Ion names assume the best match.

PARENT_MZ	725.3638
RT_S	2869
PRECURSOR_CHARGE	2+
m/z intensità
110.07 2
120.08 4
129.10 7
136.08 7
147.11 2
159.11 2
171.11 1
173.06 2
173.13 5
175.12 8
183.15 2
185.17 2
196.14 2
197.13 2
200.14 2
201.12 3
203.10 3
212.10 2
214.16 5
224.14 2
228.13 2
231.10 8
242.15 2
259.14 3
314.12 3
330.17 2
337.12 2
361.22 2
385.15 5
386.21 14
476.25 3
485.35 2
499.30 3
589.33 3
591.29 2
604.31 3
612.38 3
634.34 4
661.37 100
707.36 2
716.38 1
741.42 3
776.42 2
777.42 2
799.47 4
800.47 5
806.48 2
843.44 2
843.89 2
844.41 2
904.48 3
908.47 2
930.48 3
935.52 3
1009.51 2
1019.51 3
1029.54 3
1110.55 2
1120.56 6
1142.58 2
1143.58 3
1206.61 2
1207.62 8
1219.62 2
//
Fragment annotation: 175.12 (y1 +R) | 386.21 (y4 +PGG) | 499.30 (y5 +I) | 612.38 (y6 +L) | 741.42 (y7 +E) | 904.48 (y8 +Y) | 1019.51 (y9 +D) | 1120.56 (y10 +T) | 1219.62 (y11 +V) | 231.10 (b2 +TE) | 203.10 (a2) | 212.10 (int. PGG) | 136.08 (immonium Y)
Interpretation: TEVTDYELIPGGR - near certain, 99%
Mods: none
Molecular formula: C63H100N16O23
Calculated monoisotopic mass: 1448.7147 Da
Precursor error: -1.2 ppm
Intensity explained: 22%
Order taken from the database: T1-E2, P10-G12
Probable co-eluting peptide: SIEREINSVNDNPLIDVSR (3+), giving 201.12 (b2) | 361.22 (y3) | 476.25 (y4) | 589.33 (y5) | 799.47 (y7) | 1142.58 (b10)

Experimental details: enzyme=trypsin. Mass spectrometer used: Q Exactive HF.